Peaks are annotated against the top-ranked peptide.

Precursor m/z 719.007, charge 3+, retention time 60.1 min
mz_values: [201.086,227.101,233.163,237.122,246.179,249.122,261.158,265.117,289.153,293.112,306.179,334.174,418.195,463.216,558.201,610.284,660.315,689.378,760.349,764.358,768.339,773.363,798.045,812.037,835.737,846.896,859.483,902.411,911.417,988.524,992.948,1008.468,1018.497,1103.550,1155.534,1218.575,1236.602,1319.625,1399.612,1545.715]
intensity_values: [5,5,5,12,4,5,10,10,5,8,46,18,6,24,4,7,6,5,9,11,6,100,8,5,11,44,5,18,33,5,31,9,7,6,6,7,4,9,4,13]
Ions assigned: 227.101 (internal-PE); 246.179 (y2); 265.117 (internal-YE-CO); 293.112 (internal-YE); 306.179 (a2); 334.174 (b2); 463.216 (b3); 558.201 (internal-PETDD); 610.284 (b4); 660.315 (y11++); 764.358 (y13-H2O++); 773.363 (y13++); 846.896 (y14++); 859.483 (y7); 902.411 (y15-H2O++); 911.417 (y15++); 988.524 (y8); 992.948 (y16++); 1103.550 (y9); 1218.575 (y10); 1319.625 (y11); 1545.715 (y13)
Call: (cam)-IYEFPETDDEEENKLVK (favoured, 80%); none of these (outside chance, 20%)
Neutral mass: 2153.999 Da

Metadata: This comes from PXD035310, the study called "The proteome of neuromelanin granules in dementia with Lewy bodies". The analysed material came from Homo sapiens. The digest was prepared with trypsin. Setup: Orbitrap Fusion Lumos, HCD.